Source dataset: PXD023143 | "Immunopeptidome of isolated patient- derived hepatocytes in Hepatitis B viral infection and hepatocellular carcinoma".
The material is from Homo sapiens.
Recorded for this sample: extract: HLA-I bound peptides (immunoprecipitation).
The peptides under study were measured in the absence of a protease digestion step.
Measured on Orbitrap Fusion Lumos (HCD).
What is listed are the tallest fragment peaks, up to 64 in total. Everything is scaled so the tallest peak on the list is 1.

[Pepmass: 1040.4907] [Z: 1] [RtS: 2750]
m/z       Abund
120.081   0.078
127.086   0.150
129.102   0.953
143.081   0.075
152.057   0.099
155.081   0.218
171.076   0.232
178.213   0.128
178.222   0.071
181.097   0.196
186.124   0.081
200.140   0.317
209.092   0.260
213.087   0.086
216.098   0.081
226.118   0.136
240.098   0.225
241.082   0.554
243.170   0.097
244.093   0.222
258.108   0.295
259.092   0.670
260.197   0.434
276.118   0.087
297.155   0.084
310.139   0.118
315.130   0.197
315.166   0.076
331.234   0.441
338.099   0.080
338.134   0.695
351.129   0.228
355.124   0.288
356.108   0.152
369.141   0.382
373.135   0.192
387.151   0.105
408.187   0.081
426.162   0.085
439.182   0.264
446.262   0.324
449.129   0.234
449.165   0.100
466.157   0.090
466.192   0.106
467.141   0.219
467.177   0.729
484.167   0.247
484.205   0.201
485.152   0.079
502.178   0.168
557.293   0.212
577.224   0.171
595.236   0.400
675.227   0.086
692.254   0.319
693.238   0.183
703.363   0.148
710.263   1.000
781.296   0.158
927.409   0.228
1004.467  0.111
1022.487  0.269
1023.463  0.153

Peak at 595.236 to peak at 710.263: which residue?
The separation is 115.027, consistent with aspartate (D) at residue mass 115.027.

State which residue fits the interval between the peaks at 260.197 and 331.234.
The interval measures 71.037 and matches alanine (A), residue mass 71.037.

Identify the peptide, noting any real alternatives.
[-17.0265]-QPEEQDAKL (99%)

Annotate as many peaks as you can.
mz,ion
260.197,y2
331.234,y3
446.262,y4
703.363,y6
209.092,b2
338.134,b3
467.177,b4
595.236,b5
710.263,b6
781.296,b7
557.293,y5-NH3
449.165,b4-H2O
577.224,b5-H2O
692.254,b6-H2O
693.238,b6-NH3
181.097,a2
310.139,a3
439.182,a4
1022.487,prec-H2O
1023.463,prec-NH3
200.140,internal AK
216.098,internal QD-CO
240.098,internal EQ-H2O
241.082,internal EE-H2O
244.093,internal QD
258.108,internal EQ
259.092,internal EE
315.130,internal QDA
315.166,internal DAK
355.124,internal EQD-H2O
369.141,internal EEQ-H2O
373.135,internal EQD
387.151,internal EEQ
484.205,internal PEEQ
502.178,internal EEQD